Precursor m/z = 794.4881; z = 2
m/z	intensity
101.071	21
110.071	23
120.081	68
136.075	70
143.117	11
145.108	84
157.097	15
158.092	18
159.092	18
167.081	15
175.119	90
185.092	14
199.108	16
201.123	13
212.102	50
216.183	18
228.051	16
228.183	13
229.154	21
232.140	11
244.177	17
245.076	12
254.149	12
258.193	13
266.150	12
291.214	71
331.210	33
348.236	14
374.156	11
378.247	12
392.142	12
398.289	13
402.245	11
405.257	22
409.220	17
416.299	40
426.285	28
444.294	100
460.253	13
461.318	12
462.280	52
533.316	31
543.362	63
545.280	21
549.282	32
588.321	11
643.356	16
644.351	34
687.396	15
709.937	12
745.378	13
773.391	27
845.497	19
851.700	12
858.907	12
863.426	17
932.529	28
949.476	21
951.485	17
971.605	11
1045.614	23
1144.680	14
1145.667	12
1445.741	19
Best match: [iTRAQ4plex]-VSLVLSALQAGNK[iTRAQ4plex] - high, 99%
Modified residues: an iTRAQ 4-plex tag on the N-terminus and an iTRAQ 4-plex tag on K13 | Formula: C65[13C]6H126N18[15N]2O20 | Mass error: +1.1 ppm | Explained intensity: 43% | Cleavages seen: 10 of 12 | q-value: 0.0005 | Protein: Talin-2 (Tln2, Q71LX4) | Position in protein: 1873-1885 | Organism: Mus musculus
Annotation:
mz,ion
101.071,imm. Q
145.108,intact tag
216.183,a1
244.177,b1
291.214,y1
331.210,b2
405.257,y2
416.299,a3
426.285,b3-H2O
444.294,b3
462.280,y3
533.316,y4
543.362,b4
644.351,y5-NH3
845.497,y7
932.529,y8
1045.614,y9
1144.680,y10

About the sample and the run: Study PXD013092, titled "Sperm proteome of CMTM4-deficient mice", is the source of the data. The sample derives from Mus musculus. Sample conditions: material: sperm; itraq mix: Cmtm4 knockout and wild type. The digest was prepared with trypsin. MS used: Q Exactive.